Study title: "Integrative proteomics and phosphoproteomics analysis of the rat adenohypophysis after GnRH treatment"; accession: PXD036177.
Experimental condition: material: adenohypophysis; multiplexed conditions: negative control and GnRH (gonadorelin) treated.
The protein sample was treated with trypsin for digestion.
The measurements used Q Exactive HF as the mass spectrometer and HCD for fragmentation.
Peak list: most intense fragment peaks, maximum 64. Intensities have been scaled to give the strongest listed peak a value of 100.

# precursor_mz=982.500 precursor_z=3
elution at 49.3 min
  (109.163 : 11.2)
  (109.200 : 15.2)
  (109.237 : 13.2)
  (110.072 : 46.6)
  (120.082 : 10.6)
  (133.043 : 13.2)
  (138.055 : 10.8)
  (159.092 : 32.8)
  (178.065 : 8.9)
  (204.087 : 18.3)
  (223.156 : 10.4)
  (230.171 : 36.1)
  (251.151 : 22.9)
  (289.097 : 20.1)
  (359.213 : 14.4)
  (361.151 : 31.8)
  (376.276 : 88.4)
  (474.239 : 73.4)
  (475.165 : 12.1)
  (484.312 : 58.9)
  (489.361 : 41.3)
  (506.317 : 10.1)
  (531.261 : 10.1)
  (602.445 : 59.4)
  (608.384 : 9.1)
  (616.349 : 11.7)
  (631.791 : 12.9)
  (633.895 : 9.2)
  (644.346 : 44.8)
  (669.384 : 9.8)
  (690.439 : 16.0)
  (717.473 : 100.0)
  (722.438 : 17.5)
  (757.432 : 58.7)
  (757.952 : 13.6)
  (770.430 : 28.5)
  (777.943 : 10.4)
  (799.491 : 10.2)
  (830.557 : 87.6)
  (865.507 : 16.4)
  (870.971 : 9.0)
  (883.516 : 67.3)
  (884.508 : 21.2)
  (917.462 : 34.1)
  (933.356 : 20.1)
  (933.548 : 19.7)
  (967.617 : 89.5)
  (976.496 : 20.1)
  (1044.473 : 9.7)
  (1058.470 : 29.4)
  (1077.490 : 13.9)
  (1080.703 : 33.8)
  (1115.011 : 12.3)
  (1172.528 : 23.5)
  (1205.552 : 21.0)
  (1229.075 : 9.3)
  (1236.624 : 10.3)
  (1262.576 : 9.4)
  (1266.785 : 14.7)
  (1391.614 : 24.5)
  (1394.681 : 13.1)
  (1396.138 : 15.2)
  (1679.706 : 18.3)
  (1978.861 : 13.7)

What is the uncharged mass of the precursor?
2944.478 Da = 3 × (m/z − 1.00728).

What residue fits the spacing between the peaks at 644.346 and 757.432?
The step is 113.086; leucine or isoleucine (L/I) has residue mass 113.084 and matches it.

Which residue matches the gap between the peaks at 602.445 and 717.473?
The two peaks differ by 115.028; this matches aspartate (D), residue mass 115.027.

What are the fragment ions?
mz,ion
376.276,y1+ +K[+229.1629]
489.361,y2+ +I
602.445,y3+ +L
717.473,y4+ +D
830.557,y5+ +L
967.617,y6+ +H
484.312,y6++
1080.703,y7+ +L
1266.785,y8+ +W
633.895,y8++
777.943,y10++ +C[+57.0215]Q
870.971,y12++ +GE
1236.624,y18++
359.213,b1+ +[+229.1629]-E
474.239,b2+ +D
531.261,b3+ +G
644.346,b4+ +I
757.432,b5+ +L
917.462,b6+ +C[+57.0215]
1077.490,b7+ +C[+57.0215]
1205.552,b8+ +Q
1262.576,b9+ +G
1391.614,b10+ +E
1679.706,b12+ +C[+57.0215]Q
1978.861,b14+ +WL
1058.470,b15++ +H
1115.011,b16++ +L
1172.528,b17++ +D
1229.075,b18++ +L
616.349,a4+
976.496,precursor-H2O+++
223.156,internal LH-CO
251.151,internal LH
289.097,internal C[+57.0215]Q
475.165,internal C[+57.0215]QGE
110.072,H immonium
133.043,C(cam) immonium
159.092,W immonium
230.171,tag ion

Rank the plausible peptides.
[+229.1629]-EDGILC[+57.0215]C[+57.0215]QGEC[+57.0215]QWLHLDLIK[+229.1629] (confidence 99%)

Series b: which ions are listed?
b1, b2, b3, b4, b5, b6, b7, b8, b9, b10, b12, b14, b15, b16, b17 and b18.